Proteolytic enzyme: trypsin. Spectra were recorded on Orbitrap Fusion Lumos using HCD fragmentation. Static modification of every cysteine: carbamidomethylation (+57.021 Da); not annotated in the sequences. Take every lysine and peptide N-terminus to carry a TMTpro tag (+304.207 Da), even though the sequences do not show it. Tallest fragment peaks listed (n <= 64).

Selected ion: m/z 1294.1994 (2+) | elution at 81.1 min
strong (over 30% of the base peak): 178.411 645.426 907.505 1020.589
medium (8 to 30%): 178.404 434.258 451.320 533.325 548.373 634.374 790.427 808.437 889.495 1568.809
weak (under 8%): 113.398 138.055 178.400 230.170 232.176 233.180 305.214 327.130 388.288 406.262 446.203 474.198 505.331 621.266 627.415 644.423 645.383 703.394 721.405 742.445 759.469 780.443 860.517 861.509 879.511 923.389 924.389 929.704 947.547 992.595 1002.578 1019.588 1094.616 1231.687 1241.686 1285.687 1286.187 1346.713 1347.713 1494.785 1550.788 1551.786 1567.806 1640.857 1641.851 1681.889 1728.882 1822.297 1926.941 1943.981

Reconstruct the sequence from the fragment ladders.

Precursor (2+) at m/z 1294.1994: neutral mass 2586.384 Da.

Reading from the C-terminal end, the y series starts at water plus a proton (19.018):
y1 451.320: +432.302 = K(+304.21)
y2 548.373: +97.053 = P
y3 645.426: +97.053 = P
y4 759.469: +114.043 = N
y5 860.517: +101.048 = T
y6 947.547: +87.030 = S
y7 1094.616: +147.069 = F
y8 1241.686: +147.070 = F
y? 1567.806: +326.120 = a gap consistent with Y + Y
Spacing between the final y ion and MH+: 1019.59 = a gap, not read here

b ions, from the N-terminus, starting at a proton (1.007):
b1 434.258: +433.251 = E with the terminal +304.21
b2 533.325: +99.067 = V
b3 634.374: +101.049 = T
b4 721.405: +87.031 = S
b5 808.437: +87.032 = S
b6 907.505: +99.068 = V
b7 1020.589: +113.084 = L/I
b9 1231.687: +211.098 = a gap that could be N + P
b10 1346.713: +115.026 = D
b12 1640.857: +294.144 = a gap consistent with F + F

These singly charged ions give only part of the sequence: EVTSSVL(211.098 Da)DFFSTNPPK. L stands for leucine or isoleucine, which have the same mass.

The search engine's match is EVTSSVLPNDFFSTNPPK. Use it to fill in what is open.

211.098: PN, 211.096 by calculation
The peptide's calculated mass is 2586.383 Da.

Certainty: 99%
Peaks accounted for: y1 451.320 | y2 548.373 | y3 645.426 | y4 759.469 | y5 860.517 | y6 947.547 | y7 1094.616 | y8 1241.686 | y11 1567.806 | b1 434.258 | b2 533.325 | b3 634.374 | b4 721.405 | b5 808.437 | b6 907.505 | b7 1020.589 | b9 1231.687 | b10 1346.713 | b12 1640.857 | y3-H2O 627.415 | y4-NH3 742.445 | y11-NH3 1550.788 | b4-H2O 703.394 | b5-H2O 790.427 | b6-H2O 889.495 | b7-H2O 1002.578 | a1 406.262 | a2 505.331 | a5 780.443 | a6 879.511 | a7 992.595 | prec-NH3^2 1285.687 | internal-PND 327.130 | internal-PNDF 474.198 | internal-PNDFF 621.266 | tag ion 305.214 | prec-NH3^2 isotope 1286.187 | b10 isotope 1347.713 | y11-NH3 isotope 1551.786 | y11 isotope 1568.809 | b12 isotope 1641.851